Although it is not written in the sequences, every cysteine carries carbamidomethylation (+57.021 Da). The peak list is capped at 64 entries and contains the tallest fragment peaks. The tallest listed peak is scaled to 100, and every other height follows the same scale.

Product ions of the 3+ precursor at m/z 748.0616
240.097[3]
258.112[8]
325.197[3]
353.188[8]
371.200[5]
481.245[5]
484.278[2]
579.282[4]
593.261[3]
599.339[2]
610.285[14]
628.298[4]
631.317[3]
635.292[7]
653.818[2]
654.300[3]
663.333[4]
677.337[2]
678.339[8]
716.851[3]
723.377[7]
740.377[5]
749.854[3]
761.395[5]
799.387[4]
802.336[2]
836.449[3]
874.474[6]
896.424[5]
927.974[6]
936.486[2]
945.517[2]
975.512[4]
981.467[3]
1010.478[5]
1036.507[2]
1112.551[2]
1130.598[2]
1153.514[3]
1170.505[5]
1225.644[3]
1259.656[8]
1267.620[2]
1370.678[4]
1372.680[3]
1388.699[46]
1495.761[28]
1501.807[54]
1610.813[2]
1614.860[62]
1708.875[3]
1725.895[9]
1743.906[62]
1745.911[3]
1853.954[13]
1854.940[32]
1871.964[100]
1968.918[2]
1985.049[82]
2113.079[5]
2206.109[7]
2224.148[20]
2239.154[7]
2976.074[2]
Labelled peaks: 761.40 is y6, 874.47 is y7 +L, 945.52 is y8 +A, 1130.60 is y10 +NA, 1259.66 is y11 +E, 1388.70 is y12 +E, 1614.86 is y14 +LI, 1743.91 is y15 +E, 1871.96 is y16 +Q, 936.49 is y16++, 1985.05 is y17 +I, 2113.08 is y18 +Q, 258.11 is b2 +EQ, 628.30 is b5 +IQE, 1112.55 is b9, 1370.68 is y12-H2O, 1725.90 is y15-H2O, 1853.95 is y16-H2O, 1854.94 is y16-NH3, 927.97 is y16-NH3++, 240.10 is b2-H2O, 353.19 is b3-H2O, 481.25 is b4-H2O, 610.29 is b5-H2O, 723.38 is b6-H2O, 836.45 is b7-H2O, 484.28 is int IQEL
What it could be:
#1 EQIQELIEENAALKEEVEK 99%
PTMs: none | Chemical formula: C96H160N24O37 | Error: +11.3 ppm | Backbone bonds with an ion: 11 of 18 | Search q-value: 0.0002 | Observed mass: 2241.163 Da | Residues the ladder does not order: N10-A11, K14-K19

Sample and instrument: The sample analysed here came from Phytophthora nicotianae. Sample conditions: material: zoospore flagella membrane fraction; time: zoospore stage; medium: V8 liquid medium, then 2% water agar for 7 days, zoospores released in water; extract: membrane-enriched (Mem-PER), SDS-PAGE gel band in-gel tryptic digest. Cleavage enzyme: trypsin. Instrument = timsTOF Pro.